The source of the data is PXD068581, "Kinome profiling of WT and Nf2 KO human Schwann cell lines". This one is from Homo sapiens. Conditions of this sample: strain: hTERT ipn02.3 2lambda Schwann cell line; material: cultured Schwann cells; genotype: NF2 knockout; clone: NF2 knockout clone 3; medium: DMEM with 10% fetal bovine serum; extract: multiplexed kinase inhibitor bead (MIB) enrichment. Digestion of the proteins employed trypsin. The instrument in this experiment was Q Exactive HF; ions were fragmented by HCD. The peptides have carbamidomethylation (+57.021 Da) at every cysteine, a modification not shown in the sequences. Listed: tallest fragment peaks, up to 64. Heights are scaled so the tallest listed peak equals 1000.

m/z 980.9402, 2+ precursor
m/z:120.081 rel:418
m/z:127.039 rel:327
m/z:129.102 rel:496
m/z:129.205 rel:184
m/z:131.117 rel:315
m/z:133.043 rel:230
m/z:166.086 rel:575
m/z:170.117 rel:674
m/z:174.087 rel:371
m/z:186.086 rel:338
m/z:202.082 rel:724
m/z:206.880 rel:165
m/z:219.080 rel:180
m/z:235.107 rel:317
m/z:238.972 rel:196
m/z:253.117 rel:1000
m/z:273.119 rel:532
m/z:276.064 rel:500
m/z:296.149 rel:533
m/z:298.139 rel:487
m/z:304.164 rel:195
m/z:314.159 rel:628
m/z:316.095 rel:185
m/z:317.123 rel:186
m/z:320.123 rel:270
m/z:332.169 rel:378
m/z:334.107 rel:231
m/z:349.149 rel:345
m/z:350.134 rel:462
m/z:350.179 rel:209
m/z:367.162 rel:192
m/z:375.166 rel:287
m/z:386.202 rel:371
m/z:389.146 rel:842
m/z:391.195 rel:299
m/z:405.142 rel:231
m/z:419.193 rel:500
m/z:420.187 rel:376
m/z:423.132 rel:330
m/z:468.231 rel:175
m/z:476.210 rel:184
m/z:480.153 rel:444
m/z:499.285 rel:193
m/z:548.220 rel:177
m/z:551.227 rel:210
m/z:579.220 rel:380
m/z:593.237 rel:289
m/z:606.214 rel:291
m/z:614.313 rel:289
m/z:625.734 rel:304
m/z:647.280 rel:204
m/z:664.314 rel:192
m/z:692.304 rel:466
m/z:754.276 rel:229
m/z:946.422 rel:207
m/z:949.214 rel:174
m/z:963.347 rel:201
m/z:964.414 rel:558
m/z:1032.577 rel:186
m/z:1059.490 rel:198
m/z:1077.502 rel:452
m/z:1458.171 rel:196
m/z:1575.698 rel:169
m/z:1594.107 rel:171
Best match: LCDFGVSGQLIDSMANSF
Assignment confidence: 90%
Elemental formula: C84H129N21O29S2; Error: -2.4 ppm; Share of listed intensity explained: 51%; Backbone bonds with an ion: 8 of 17; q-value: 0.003; Observed mass: 1959.866 Da; Stretches of unproven order: L1-D3, F4-G5, S7-Q9, I11-A15
Fragment matches: 166.086 [y1 +F], 253.117 [y2 +S], 367.162 [y3 +N], 389.146 [b3 +LCD], 593.237 [b5 +FG], 692.304 [b6 +V], 964.414 [b9 +SGQ], 1077.502 [b10 +L], 235.107 [y2-H2O], 349.149 [y3-H2O], 350.134 [y3-NH3], 420.187 [y4-H2O], 551.227 [y5-H2O], 754.276 [y7-NH3], 1059.490 [b10-H2O], 664.314 [a6], 273.119 [SGQ internal], 304.164 [FGV internal], 316.095 [DSM-H2O internal], 320.123 [DFG internal], 334.107 [DSM internal], 386.202 [SGQL internal], 391.195 [FGVS internal], 405.142 [DSMA internal], 419.193 [DFGV internal], 423.132 [CDF internal], 480.153 [CDFG internal], 120.081 [imm. F], 133.043 [imm. C(cam)]